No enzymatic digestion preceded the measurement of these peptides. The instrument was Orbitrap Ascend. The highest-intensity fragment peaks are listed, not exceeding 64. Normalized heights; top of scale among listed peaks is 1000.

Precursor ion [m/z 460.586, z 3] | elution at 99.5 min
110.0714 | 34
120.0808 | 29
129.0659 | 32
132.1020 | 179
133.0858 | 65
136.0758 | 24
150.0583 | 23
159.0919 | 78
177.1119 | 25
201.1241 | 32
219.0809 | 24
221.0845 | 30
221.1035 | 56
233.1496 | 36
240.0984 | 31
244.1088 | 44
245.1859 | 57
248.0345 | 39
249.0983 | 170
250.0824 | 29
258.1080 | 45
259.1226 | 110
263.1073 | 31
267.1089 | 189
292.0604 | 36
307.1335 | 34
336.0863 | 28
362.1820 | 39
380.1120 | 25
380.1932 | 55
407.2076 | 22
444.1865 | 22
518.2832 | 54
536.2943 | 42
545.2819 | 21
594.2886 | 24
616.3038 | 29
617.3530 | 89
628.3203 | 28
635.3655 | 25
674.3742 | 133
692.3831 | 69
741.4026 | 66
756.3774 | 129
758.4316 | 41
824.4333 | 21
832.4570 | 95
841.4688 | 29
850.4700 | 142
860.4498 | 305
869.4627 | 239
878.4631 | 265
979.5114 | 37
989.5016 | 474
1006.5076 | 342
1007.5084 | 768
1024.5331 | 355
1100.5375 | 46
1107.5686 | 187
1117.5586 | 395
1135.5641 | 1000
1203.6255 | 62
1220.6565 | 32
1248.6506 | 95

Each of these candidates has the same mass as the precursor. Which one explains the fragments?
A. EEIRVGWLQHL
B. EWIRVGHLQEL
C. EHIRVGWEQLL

Answer: C (EHIRVGWEQLL). Matched b and y ions: 2 for A, 4 for B and 11 for C.

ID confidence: almost certain
Ion assignments: 1135.5641 (b9) | 1007.5084 (b8) | 989.5016 (b8-H2O) | 1117.5586 (b9-H2O) | 860.4498 (b7-H2O) | 878.4631 (b7) | 267.1089 (b2) | 1107.5686 (a9) | 132.1020 (y1) | 249.0983 (b2-H2O) | 850.4700 (a7) | 674.3742 (b6-H2O) | 1248.6506 (b10) | 617.3530 (b5-H2O) | 159.0919 (immonium W) | 692.3831 (b6) | 245.1859 (y2) | 380.1932 (b3) | 518.2832 (b4-H2O) | 258.1080 (int(EQ)) | 244.1088 (int(GW)) | 536.2943 (b4) | 362.1820 (b3-H2O) | 979.5114 (a8) | 110.0714 (immonium H) | 1220.6565 (a10) | 240.0984 (int(EQ-H2O)) | 635.3655 (b5) | 444.1865 (int(WEQ))